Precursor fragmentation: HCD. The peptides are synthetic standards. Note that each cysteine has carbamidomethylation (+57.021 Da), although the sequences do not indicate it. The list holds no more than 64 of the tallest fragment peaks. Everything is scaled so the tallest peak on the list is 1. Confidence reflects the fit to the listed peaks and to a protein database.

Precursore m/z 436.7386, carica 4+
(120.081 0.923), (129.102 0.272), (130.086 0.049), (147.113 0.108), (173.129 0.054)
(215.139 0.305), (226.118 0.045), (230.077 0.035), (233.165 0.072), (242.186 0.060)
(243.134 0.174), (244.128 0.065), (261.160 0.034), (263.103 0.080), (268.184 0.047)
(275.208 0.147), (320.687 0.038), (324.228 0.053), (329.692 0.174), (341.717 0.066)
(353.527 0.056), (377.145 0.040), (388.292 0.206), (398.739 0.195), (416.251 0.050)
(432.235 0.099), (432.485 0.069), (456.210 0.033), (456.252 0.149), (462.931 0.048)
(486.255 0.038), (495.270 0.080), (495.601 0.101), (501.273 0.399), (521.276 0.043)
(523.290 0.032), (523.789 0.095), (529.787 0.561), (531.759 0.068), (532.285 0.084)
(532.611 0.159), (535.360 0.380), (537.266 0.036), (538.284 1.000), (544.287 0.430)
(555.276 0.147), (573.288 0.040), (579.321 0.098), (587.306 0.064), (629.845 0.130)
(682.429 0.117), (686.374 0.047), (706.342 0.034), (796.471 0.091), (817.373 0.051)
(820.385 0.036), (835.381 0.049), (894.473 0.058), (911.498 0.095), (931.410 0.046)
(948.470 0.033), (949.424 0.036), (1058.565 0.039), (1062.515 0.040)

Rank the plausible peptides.
LEDKTVFDNFFIKK - 99%

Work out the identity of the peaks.
mz,ion
147.113,y1
275.208,y2
388.292,y3
535.360,y4
268.184,y4²⁺
682.429,y5
341.717,y5²⁺
796.471,y6
398.739,y6²⁺
911.498,y7
456.252,y7²⁺
1058.565,y8
529.787,y8²⁺
353.527,y8³⁺
579.321,y9²⁺
629.845,y10²⁺
462.931,y11³⁺
501.273,y12³⁺
544.287,y13³⁺
243.134,b2
486.255,b4
587.306,b5
686.374,b6
948.470,b8
1062.515,b9
531.759,b9²⁺
129.102,y1-H2O
130.086,y1-NH3
894.473,y7-NH3
521.276,y8-NH3²⁺
215.139,a2
432.235,precursor-H2O⁴⁺
432.485,precursor-NH3⁴⁺
230.077,DN internal
233.165,FI-CO internal
242.186,IK internal
244.128,DK internal
261.160,FI internal
263.103,FD internal
377.145,FDN internal
120.081,immonium F

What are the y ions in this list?
y1, y2, y3, y4, y5, y6, y7, y8, y9, y10, y11, y12 and y13.

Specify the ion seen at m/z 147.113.
The identity of the m/z 147.113 peak is y1: the last residue (K), charge 1+.